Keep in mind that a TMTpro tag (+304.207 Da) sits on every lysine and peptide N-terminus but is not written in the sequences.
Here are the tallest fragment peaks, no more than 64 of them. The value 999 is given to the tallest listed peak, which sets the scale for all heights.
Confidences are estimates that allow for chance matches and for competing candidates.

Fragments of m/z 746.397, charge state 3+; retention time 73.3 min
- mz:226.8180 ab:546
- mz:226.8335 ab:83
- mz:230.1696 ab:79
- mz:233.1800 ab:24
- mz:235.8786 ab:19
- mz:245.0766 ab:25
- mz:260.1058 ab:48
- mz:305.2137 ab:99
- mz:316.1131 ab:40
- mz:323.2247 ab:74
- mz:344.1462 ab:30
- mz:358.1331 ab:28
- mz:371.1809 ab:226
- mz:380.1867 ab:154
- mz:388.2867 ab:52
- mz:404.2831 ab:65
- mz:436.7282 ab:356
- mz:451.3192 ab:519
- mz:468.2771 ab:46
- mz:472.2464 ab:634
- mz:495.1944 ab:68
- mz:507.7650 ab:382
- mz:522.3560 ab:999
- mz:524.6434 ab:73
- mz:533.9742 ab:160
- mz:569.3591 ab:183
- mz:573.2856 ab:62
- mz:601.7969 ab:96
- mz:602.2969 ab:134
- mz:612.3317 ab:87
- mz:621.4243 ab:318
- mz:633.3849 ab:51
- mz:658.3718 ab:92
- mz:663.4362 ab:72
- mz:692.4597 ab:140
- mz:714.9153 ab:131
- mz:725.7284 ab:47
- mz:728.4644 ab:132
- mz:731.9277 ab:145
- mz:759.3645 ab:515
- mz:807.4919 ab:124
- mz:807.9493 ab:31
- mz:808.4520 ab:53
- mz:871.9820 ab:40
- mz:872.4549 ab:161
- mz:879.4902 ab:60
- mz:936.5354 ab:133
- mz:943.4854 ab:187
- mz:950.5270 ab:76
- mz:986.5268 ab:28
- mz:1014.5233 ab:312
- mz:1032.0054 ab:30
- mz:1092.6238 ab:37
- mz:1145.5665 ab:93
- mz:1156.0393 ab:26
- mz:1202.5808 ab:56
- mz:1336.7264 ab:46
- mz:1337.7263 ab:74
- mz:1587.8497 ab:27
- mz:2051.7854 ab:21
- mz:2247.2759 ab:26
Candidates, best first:
* YGSM(ox)IAAMGVEDAVAK - 75%
* YGSM(ox)LAAMGVEDAVAK - 20%
These differ only by I and L, which have the same mass.
Observed mass: 2236.169 Da
Fragment annotation (top candidate):
m/z 451.3192: y1
m/z 522.3560: y2
m/z 621.4243: y3
m/z 692.4597: y4
m/z 807.4919: y5
m/z 936.5354: y6
m/z 1092.6238: y8
m/z 468.2771: b1
m/z 612.3317: b3
m/z 759.3645: b4
m/z 872.4549: b5
m/z 943.4854: b6
m/z 1014.5233: b7
m/z 1145.5665: b8
m/z 1202.5808: b9
m/z 808.4520: b5-CH4SO
m/z 879.4902: b6-CH4SO
m/z 950.5270: b7-CH4SO
m/z 986.5268: a7
m/z 245.0766: ED internal
m/z 260.1058: AMG internal
m/z 316.1131: EDA internal
m/z 344.1462: VED internal
m/z 305.2137: cleaved tag

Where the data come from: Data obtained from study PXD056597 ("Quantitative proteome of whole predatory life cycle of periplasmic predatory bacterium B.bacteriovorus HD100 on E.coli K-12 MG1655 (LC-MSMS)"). Organism of origin: Bdellovibrio bacteriovorus HD100. Sample details: strain: HD100 and K-12 MG1655; material: cell pellet; genotype: wild type; medium: Ca/HEPES buffer. Digestion enzyme: trypsin. Mass spectrometer used: Orbitrap Fusion Lumos.